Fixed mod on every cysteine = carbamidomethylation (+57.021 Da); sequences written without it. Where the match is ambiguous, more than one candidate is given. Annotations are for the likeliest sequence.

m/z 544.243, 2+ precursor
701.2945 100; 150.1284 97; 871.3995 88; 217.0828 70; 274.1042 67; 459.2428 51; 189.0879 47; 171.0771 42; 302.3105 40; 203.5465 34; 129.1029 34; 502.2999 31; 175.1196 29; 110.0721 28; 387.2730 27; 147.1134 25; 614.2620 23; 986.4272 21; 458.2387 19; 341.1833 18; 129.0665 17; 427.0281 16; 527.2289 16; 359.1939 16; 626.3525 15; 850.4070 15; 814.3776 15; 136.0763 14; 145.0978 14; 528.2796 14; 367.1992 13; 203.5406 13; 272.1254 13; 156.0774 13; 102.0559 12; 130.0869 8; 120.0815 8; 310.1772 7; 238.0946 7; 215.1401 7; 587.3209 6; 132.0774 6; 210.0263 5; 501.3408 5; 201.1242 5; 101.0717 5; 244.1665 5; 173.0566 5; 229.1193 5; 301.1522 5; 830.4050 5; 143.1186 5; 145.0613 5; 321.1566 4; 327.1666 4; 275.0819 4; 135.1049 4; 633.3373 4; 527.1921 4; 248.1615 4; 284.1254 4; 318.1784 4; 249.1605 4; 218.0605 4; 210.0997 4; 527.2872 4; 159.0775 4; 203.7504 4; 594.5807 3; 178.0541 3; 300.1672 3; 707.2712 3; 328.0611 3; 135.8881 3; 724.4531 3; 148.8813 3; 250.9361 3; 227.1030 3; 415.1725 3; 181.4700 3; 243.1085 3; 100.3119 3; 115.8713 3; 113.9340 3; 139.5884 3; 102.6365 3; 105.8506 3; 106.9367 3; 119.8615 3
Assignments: {"147.11": "y1", "310.18": "y2", "367.20": "y3", "527.23": "y4", "614.26": "y5", "701.29": "y6", "814.38": "y7", "871.40": "y8", "986.43": "y9", "217.08": "b2", "274.10": "b3", "129.10": "y1-H2O", "130.09": "y1-NH3", "189.09": "a2", "136.08": "imm(Y)"}
What it could be:
#1 TDGLSSCGYK - confident
PTMs: only the fixed ones
Elemental formula: C44H70N12O18S
Bonds covered: 9 of 9
Protein match: Beta-1,4-galactosyltransferase (B4GALT4, F6RH18)
Protein's organism: Bos taurus
Order not shown by the fragments: none

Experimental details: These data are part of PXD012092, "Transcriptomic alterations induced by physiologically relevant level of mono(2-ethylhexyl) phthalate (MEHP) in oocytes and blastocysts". Source organism: Bos taurus. Protease used: trypsin. Measurements were performed with Q Exactive as the instrument.